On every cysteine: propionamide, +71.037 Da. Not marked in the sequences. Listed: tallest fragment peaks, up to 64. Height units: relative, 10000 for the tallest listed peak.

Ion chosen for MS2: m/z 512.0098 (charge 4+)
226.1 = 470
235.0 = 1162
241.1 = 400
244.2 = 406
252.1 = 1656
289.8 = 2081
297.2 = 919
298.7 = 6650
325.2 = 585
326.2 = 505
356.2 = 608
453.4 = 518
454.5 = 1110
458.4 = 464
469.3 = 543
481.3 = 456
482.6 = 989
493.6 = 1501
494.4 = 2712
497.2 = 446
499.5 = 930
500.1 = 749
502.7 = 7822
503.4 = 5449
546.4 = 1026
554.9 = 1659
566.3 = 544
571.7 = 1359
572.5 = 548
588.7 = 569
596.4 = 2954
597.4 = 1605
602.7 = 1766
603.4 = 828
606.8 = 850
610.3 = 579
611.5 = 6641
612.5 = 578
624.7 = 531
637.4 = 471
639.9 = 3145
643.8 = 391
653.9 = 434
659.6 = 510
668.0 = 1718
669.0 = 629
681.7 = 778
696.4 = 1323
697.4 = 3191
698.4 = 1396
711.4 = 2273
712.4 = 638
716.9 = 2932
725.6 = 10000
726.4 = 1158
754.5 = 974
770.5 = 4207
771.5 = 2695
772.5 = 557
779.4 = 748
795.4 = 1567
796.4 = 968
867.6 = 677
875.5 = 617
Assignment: KVTKDEEYDLIDPNTHK
Conf.: near certain
Other contenders: none
Modifications: none
Formula: C89H141N23O32
Calculated mass: 2044.0113 Da
Precursor mass error: -0.6 ppm
Backbone bonds with an ion: 8 of 16
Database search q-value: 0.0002
Measured neutral mass: 2044.010 Da
Stretches of unproven order: T3-K4, D5-D9, N14-K17
Marked peaks:
499.5,y4
596.4,y5
298.7,y5++
711.4,y6
469.3,y8++
795.4,y13++
606.8,y15+++
639.9,y16+++
554.9,b9++
611.5,b10++
668.0,b11++
725.6,b12++
481.3,y4-H2O
712.4,y6 iso1

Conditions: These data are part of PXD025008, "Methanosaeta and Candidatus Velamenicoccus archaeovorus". Experimental condition: run type: fraction series; organism: Methanosaeta and Candidatus Velamenicoccus archaeovorus (enrichment culture); material: cells; medium: methanogenic medium with limonene as carbon source; extract: 10 000 S pellet (10kS cells); fraction: gel slice 04. Proteins were digested with trypsin. MS2 spectra: CID, acquired on LTQ Orbitrap Velos. MS2 resolution: low (0.5 m/z tolerance).